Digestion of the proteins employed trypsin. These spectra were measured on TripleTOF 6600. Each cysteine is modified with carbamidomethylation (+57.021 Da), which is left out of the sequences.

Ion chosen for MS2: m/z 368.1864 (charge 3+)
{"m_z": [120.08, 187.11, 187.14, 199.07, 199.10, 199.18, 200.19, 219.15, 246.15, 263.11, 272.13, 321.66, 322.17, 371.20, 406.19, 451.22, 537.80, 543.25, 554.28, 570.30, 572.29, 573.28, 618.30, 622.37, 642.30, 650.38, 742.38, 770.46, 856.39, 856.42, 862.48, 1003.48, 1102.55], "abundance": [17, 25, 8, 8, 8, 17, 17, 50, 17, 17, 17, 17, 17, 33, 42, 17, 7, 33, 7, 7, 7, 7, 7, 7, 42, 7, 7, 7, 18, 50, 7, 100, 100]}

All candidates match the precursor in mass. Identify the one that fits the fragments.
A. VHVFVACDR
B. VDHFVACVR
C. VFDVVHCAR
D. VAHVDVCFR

C; VFDVVHCAR.

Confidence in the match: 99%
Assignments:
y8 1003.48
precursor 1102.55
a2 219.15
y7 856.42
y3 406.19
y5 642.30
y6(2+) 371.20
y4 543.25
imm. F 120.08
y2 246.15
y4(2+) 272.13
y5(2+) 321.66